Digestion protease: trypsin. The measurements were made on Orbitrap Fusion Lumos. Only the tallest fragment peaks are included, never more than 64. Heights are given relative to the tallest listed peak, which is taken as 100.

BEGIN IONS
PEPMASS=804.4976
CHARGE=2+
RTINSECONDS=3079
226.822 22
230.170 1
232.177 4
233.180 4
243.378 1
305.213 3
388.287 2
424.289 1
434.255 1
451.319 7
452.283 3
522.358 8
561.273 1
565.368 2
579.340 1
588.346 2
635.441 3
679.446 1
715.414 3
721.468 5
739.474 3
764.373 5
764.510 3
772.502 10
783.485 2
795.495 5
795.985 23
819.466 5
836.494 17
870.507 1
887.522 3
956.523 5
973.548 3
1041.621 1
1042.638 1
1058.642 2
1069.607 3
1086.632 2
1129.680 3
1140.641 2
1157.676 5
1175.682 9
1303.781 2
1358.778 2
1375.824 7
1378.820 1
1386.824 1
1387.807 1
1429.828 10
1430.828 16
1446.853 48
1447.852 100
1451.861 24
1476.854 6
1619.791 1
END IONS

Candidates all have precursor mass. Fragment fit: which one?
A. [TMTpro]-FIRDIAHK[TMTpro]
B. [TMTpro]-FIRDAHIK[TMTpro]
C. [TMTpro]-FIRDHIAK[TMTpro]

Option C. Matched b and y ions by option: 9 for A, 9 for B and 13 for C.

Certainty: 99%
Explained peaks: 795.985 is prec-NH3 2+ | 836.494 is b(4) | 772.502 is y(4) | 522.358 is y(2) | 451.319 is y(1) | 721.468 is b(3) | 1157.676 is b(7) | 795.495 is prec-H2O 2+ | 819.466 is b(4)-NH3 | 956.523 is b(5)-NH3 | 887.522 is y(5) | 1069.607 is b(6)-NH3 | 635.441 is y(3) | 452.283 is b(1) | 305.213 is tag ion | 1129.680 is a(7) | 973.548 is b(5) | 1058.642 is a(6) | 1086.632 is b(6) | 565.368 is b(2) | 1140.641 is b(7)-NH3 | 579.340 is b(7) 2+ | 424.289 is a(1) | 870.507 is y(5)-NH3